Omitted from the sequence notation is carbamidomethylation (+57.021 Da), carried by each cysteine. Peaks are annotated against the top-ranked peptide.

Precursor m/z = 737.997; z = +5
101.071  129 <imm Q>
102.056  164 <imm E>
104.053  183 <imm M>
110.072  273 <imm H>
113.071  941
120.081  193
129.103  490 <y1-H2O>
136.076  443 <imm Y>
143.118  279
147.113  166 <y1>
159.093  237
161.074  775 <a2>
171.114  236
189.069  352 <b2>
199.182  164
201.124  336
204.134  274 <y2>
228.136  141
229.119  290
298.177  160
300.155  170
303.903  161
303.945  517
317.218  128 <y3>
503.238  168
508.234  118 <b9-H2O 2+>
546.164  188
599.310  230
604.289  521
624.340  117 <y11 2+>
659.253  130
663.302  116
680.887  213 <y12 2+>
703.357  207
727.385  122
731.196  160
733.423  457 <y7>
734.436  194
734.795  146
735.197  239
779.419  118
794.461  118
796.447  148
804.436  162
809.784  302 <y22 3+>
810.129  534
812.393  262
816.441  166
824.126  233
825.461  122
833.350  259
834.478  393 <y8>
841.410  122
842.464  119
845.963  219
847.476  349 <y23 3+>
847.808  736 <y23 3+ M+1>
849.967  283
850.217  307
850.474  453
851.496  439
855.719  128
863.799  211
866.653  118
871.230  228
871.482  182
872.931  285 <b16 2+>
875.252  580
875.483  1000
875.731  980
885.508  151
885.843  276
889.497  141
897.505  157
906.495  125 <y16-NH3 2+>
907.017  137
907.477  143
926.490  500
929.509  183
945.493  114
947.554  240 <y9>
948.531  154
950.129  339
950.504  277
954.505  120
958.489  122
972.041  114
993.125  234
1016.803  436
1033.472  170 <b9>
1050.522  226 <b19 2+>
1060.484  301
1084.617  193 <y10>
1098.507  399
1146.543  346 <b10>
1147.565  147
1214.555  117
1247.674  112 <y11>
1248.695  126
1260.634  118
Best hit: GMTSEERELLIGDKNALQNIILYHLTPGVYIGK, 0.90
Mods: none
Calculated monoisotopic mass: 3684.9549 Da
Backbone bonds with an ion: 15 of 32
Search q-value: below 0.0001
Species: Mus musculus

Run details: This one is from Mus musculus. Experimental condition: genotype: wild type; health: healthy. For digestion, trypsin was used. Spectra were acquired by HCD fragmentation; the instrument was Q Exactive HF-X.